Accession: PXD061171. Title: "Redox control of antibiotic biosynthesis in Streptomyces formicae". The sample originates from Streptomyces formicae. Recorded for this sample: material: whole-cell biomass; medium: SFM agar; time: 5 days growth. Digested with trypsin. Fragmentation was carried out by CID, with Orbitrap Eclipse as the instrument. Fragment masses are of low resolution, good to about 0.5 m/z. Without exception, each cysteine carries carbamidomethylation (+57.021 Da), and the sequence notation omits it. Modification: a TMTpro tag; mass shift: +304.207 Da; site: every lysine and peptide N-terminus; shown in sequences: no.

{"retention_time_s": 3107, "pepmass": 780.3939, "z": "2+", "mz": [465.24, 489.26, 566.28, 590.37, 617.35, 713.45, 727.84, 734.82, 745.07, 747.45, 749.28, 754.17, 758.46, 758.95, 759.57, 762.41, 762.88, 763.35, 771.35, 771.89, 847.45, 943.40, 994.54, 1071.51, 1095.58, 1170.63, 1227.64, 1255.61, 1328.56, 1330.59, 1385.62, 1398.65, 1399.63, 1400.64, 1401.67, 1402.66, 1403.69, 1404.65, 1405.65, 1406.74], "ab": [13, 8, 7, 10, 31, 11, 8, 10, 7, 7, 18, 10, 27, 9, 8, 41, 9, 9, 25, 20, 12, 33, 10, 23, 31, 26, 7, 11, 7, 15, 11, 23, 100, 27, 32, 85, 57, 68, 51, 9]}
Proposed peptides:
#1 CTFTEQVGGTR, 0.99
Chemical formula: C59[13C]7H107N17[15N]2O22S
Monoisotopic mass: 1558.7734 Da
Precursor error: -0.1 ppm
Bonds covered: 8 of 10
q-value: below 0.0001
Assigned peaks:
ion	m/z
y5	489.26
y6	617.35
y8	847.45
y9	994.54
y10	1095.58
b1	465.24
b2	566.28
b3	713.45
b5	943.40
b6	1071.51
b7	1170.63
b8	1227.64
b10	1385.62
precursor-H2O++	771.35